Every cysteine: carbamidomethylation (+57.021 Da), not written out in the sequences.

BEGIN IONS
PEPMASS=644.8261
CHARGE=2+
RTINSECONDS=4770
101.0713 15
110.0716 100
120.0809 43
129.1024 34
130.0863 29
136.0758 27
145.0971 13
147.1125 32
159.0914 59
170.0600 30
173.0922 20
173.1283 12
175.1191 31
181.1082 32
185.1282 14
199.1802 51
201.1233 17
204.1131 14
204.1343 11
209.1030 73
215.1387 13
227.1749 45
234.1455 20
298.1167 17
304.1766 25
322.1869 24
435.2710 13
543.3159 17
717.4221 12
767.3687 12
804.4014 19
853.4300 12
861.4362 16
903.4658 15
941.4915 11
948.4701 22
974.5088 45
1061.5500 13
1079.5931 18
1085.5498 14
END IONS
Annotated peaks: y1 175.1191 | y6 804.4014 | y7 903.4658 | y8 974.5088 | y9-NH3 1085.5498 | b2-NH3 298.1167 | imm Q 101.0713 | imm W 159.0914
Likeliest peptide: WQAVLQDCIR (confidence 90%)
Modifications: only the fixed ones | Molecular formula: C56H89N17O16S | Mass error: -1.4 ppm | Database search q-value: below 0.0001 | From protein: Protein Niban 2 (NIBAN2, Q96TA1) | Location: 183-192 | Species: Homo sapiens | Neutral mass: 1287.638 Da
Probable co-eluting peptide: HALIIYDDLSK, charge 2, m/z 644.35; its peaks: y1 147.1125 | b2 209.1030 | y2 234.1455 | b3 322.1869 | b4 435.2710 | y7 853.4300 | y9 1079.5931

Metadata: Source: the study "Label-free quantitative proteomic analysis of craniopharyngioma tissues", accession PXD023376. The material is from Homo sapiens. Conditions of this sample: material: tumor tissue; clinical group: adamantinomatous craniopharyngioma. The enzyme used for digestion was trypsin. Instrument used: Q Exactive Plus. Fragmentation used: HCD.